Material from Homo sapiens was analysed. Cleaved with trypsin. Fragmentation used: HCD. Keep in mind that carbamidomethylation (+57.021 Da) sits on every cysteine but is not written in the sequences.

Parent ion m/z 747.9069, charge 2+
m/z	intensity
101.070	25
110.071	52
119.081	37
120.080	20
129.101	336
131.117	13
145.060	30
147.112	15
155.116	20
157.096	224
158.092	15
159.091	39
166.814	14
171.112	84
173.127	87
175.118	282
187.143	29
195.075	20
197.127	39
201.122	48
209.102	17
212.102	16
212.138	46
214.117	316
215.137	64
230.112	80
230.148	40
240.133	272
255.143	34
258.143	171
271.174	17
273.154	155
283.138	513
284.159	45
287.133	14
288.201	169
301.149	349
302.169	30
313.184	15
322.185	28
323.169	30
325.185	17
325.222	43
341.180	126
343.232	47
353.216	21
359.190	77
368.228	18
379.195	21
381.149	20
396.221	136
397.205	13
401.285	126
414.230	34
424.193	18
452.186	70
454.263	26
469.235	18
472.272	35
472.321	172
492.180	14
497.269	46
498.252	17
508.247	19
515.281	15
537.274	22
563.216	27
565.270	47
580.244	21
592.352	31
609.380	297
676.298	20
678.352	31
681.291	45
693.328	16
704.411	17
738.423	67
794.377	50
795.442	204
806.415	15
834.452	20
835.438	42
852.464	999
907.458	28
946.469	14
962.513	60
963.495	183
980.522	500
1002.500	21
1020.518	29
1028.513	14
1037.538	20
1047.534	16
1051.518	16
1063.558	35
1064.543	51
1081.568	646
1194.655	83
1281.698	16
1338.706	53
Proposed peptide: [+43.0058]-LGSLTQGGEHAILR
Confidence: firm, 99%
Chemical formula: C63H107N21O21
Theoretical neutral mass: 1493.7950 Da
Precursor error: +2.8 ppm
Bond coverage: 13 of 13
Protein: Protein kinase C eta type (PRKCH, P24723)
Measured neutral mass: 1493.799 Da
Order taken from the database: none
Identified fragments: 175.12: y1; 288.20: y2; 401.29: y3; 472.32: y4; 609.38: y5; 738.42: y6; 795.44: y7; 852.46: y8; 980.52: y9; 1081.57: y10; 1194.66: y11; 1338.71: y13; 157.10: b1; 214.12: b2; 301.15: b3; 414.23: b4; 515.28: b5; 158.09: y1-NH3; 271.17: y2-NH3; 592.35: y5-NH3; 834.45: y8-H2O; 835.44: y8-NH3; 962.51: y9-H2O; 963.50: y9-NH3; 1063.56: y10-H2O; 1064.54: y10-NH3; 283.14: b3-H2O; 396.22: b4-H2O; 497.27: b5-H2O; 129.10: a1; 273.15: a3; 145.06: internal GS; 173.13: internal SL-CO; 187.14: internal LT-CO; 197.13: internal LT-H2O; 201.12: internal SL; 209.10: internal HA; 212.10: internal TQ-H2O; 215.14: internal LT; 230.11: internal TQ; 240.13: internal GSL-H2O; 258.14: internal GSL; 284.16: internal SLT-H2O; 287.13: internal TQG; 302.17: internal SLT; 322.19: internal HAI; 359.19: internal GSLT; 381.15: internal GGEH; 101.07: imm. Q; 110.07: imm. H